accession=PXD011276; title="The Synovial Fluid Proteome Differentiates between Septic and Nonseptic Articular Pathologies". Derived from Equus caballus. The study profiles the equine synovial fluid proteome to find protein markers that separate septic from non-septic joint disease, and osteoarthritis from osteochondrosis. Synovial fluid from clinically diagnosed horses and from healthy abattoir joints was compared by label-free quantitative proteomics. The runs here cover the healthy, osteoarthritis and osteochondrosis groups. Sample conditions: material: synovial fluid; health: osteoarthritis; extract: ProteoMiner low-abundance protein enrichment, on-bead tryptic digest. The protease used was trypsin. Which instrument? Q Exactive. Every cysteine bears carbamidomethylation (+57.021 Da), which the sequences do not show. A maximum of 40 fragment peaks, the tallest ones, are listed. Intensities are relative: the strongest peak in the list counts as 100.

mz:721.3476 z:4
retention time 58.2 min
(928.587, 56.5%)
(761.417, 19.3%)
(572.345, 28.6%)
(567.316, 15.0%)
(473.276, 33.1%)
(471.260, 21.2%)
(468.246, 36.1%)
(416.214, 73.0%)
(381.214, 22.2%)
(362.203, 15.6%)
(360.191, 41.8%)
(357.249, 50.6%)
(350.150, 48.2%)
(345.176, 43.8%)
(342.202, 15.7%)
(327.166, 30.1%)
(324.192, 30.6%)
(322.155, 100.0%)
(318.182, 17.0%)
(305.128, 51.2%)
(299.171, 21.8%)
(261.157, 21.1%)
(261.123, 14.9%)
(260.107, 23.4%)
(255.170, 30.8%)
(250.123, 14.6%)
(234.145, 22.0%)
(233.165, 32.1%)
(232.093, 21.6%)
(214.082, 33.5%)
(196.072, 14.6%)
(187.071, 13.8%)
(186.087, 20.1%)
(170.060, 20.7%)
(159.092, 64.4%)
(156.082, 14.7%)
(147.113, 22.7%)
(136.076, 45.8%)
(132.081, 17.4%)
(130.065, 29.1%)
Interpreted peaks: 322.155 -> a2; 159.092 -> Imm-W; 350.150 -> b2; 136.076 -> Imm-Y; 345.176 -> y3-NH3; 147.113 -> y1; 381.214 -> y7^2+; 261.157 -> y2; 761.417 -> y7; 318.182 -> int LFG; 362.203 -> y3
Potential peptides:
* WYLFGMGNEVDVHAAFFHGQTLTNK (prob. 0.60)
* other (prob. 0.40)